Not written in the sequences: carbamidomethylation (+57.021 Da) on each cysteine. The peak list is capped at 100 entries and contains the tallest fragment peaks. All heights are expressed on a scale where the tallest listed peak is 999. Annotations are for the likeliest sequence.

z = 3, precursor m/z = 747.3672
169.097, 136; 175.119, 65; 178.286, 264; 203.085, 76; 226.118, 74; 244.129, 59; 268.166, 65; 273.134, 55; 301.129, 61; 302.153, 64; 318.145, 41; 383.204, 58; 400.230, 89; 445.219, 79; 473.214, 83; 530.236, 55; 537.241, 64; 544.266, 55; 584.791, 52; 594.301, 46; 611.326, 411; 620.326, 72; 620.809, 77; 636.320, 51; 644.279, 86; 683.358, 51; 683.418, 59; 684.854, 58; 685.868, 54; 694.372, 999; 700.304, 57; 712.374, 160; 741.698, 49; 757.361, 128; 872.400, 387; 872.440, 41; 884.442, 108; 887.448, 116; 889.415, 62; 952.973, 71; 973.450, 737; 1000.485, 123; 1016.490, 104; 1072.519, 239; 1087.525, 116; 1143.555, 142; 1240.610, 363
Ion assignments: y8 (973.450), y5 (611.326), y11 (1240.610), y9 (1072.519), y6 (712.374), y10 (1143.555), internal PA (169.097), b7 (757.361), b9 (1000.485), y16++ (884.442), y3 (400.230), b6 (644.279), b4 (473.214), a4 (445.219), y11++ (620.809), internal PQ (226.118), y17++ (952.973), internal PAV (268.166), y1 (175.119), internal YH (301.129), internal DK (244.129), b13++ (684.854), y3-NH3 (383.204), b5 (530.236), internal YH-CO (273.134), b11++ (584.791), precursor-NH3+++ (741.698), y5-NH3 (594.301), b3-H2O (318.145)
Candidate peptides:
  ATYHGNIDKPAVTCTPNPQR: 0.99
Modifications: only the fixed ones
Chemical formula: C95H150N30O31S
Monoisotopic mass: 2239.0804 Da
Share of listed intensity explained: 58%
Cleavages seen: 14 of 19
Observed mass: 2239.080 Da

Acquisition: The origin of the sample is Escherichia coli. Sample conditions: run type: fraction series; strain: K12; material: affinity pull-down eluate from cell lysate; genotype: SPA-tagged rpoB; treatment: anti-FLAG pull-down, bait RpoB; extract: sulfo-SDA crosslinked tryptic peptides, peptide size exclusion fraction; fraction: SEC fraction 10. The proteins had been digested by trypsin. The instrument in this experiment was Orbitrap Fusion Lumos.